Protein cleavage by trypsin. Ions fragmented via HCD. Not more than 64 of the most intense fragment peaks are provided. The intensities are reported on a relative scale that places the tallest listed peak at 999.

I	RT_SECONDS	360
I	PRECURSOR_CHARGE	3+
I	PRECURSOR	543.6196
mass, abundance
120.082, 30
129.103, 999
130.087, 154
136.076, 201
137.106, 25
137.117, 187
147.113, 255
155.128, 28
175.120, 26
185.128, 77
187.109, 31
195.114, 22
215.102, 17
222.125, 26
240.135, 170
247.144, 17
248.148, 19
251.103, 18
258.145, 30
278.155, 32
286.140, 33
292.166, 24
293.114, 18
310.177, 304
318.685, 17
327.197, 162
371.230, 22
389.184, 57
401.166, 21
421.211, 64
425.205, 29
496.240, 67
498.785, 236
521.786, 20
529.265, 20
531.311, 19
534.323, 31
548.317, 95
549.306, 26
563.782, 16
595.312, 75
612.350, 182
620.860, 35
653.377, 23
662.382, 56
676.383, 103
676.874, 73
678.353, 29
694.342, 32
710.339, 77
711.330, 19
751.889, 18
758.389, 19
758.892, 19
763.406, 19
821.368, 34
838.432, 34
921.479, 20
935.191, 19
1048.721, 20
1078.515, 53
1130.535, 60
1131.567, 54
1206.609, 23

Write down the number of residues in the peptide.
Its length is 13 residues.

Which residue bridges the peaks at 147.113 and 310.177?
Observed difference: 163.064. Matching residue: tyrosine (Y). Residue mass: 163.063.

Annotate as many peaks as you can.
- 147.113: y1
- 310.177: y2
- 425.205: y3
- 496.240: y4
- 595.312: y5
- 710.339: y6
- 838.432: y7
- 1130.535: y9
- 694.342: y11²⁺
- 758.389: y12²⁺
- 371.230: b3
- 662.382: b5
- 129.103: y1-H2O
- 130.087: y1-NH3
- 292.166: y2-H2O
- 286.140: internal DVA
- 401.166: internal DVAD
- 421.211: internal EKY
- 549.306: internal KEKY
- 136.076: Y immonium
- 758.892: y12²⁺ M+1

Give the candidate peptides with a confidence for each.
LKEKYEKDVADYK (confidence 90%)